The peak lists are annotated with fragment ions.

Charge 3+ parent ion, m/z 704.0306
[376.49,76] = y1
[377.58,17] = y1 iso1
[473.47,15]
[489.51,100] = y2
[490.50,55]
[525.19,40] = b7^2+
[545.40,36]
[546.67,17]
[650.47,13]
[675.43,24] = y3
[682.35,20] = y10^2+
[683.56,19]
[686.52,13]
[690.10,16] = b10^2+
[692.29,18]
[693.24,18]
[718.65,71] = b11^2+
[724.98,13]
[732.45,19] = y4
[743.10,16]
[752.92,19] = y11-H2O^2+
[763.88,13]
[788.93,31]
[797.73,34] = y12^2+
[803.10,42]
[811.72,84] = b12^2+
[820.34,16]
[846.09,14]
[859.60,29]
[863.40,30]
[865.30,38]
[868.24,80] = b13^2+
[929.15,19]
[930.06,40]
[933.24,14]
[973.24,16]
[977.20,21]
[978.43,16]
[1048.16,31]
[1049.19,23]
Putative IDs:
* [TMT6plex]-TWAC[Carbamidomethyl]SNVSENGWLK[TMT6plex] (99%)
Mods: a TMT 6/10/11-plex tag on the N-terminus, carbamidomethylation on C4 and a TMT 6/10/11-plex tag on K14 | Calculated mass: 2109.0719 Da | Matched intensity: 49% | Protein: Epithelial membrane protein 3 (EMP3, P54852) | Residues: 51-64 | Order not shown by the fragments: T1-W2, A3-C4, S5-V7, S8-N10

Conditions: The sample was obtained from Homo sapiens. Proteins were subjected to digestion with trypsin. Fragment spectra were generated by CID and measured on Orbitrap Fusion. The fragment scans are low resolution (about ±0.5 m/z).